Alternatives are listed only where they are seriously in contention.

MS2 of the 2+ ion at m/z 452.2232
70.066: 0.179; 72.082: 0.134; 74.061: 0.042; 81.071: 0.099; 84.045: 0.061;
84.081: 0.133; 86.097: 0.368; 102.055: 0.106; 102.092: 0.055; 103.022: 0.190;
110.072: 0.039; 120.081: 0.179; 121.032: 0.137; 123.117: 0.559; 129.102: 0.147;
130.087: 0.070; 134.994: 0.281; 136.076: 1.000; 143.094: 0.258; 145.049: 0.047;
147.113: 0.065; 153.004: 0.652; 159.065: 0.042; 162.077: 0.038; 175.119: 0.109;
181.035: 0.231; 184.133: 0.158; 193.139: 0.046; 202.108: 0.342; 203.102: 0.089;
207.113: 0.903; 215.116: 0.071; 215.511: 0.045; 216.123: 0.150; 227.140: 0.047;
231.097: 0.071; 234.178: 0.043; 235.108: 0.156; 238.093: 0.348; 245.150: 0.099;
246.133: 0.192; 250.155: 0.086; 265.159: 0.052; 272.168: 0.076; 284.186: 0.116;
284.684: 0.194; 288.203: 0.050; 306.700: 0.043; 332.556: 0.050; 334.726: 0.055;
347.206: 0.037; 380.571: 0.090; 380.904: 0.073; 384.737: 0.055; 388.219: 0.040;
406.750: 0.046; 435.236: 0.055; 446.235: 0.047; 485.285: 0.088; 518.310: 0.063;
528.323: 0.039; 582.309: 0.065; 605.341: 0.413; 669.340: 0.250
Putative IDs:
* AYSFM(ox)LR 0.99
Modifications: oxidation on M5
Formula: C41H62N10O11S
Precursor mass error: -0.2 ppm
Bonds covered: 5 of 6
Source protein: Uncharacterized protein (Esi_0346_0014, D7FYK3)
Position in protein: 69-75
Order not fixed by the main ion series: A1-Y2
Matched peaks: 86.097 is imm(L/I); 120.081 is imm(F); 136.076 is imm(Y); 175.119 is y1; 207.113 is a2; 235.108 is b2; 288.203 is y2; 435.236 is y3; 518.310 is y4-CH4SO; 582.309 is y4; 605.341 is y5-CH4SO; 669.340 is y5

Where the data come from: Sample origin: Ectocarpus siliculosus. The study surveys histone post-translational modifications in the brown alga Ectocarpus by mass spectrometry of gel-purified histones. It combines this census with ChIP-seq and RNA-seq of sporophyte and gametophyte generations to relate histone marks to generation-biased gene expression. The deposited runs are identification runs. The sample: strain: Ec32; material: histones from isolated nuclei; extract: acid-extracted histones, SDS-PAGE gel band, protease digest. The peptides result from digestion with trypsin. Precursors were fragmented using HCD; instrument: Q Exactive HF-X.